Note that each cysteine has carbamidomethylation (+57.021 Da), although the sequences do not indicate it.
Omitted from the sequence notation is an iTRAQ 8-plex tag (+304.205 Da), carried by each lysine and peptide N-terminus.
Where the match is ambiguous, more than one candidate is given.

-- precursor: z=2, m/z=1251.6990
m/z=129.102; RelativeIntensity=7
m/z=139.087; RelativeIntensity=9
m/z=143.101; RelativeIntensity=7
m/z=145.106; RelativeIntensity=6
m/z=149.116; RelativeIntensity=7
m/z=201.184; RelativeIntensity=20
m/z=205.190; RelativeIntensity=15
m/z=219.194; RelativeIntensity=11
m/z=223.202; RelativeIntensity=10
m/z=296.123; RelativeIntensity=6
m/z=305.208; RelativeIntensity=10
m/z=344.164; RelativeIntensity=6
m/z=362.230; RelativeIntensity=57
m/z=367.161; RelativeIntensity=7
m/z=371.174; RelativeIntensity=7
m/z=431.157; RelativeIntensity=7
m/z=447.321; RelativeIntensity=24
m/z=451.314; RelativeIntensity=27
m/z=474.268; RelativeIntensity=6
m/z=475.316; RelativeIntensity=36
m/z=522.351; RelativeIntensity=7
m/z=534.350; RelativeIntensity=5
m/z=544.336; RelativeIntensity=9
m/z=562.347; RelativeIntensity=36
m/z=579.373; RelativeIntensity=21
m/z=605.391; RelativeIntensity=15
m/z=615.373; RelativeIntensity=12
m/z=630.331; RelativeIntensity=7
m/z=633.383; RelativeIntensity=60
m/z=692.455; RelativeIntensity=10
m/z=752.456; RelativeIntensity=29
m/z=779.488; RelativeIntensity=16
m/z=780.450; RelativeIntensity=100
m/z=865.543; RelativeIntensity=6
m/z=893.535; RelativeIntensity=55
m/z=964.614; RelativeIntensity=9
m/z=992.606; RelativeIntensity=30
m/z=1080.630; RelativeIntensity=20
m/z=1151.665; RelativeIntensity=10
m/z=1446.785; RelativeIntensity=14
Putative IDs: {"GISAFIVPM(ox)DAPGFSLGAK": 0.99}
PTMs: oxidation on M9
Calculated mass: 2501.3813 Da
Share of listed intensity explained: 83%
Bond coverage: 14 of 18
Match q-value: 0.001
Order not fixed by the main ion series: P8-D10, P12-F14
Fragment annotation: 780.450 [b5], 633.383 [b4], 362.230 [b1], 893.535 [b6], 475.316 [b2], 562.347 [b3], 992.606 [b7], 752.456 [a5], 451.314 [y1], 447.321 [a2], 579.373 [y3], 1080.630 [y8], 779.488 [y5], 605.391 [a4], 1446.785 [y12-CH4SO], 615.373 [b4-H2O], 305.208 [cleaved tag], 692.455 [y4], 1151.665 [y9], 544.336 [b3-H2O], 522.351 [y2], 431.157 [internal PM(ox)DA], 344.164 [internal VPM(ox)], 865.543 [a6], 534.350 [a3]

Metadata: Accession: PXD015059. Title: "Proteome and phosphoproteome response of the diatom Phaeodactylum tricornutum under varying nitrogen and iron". Source organism: Phaeodactylum tricornutum. Sample conditions: material: cells. The peptides come from proteins digested with trypsin. Mass spectrometer used: LTQ Orbitrap Velos.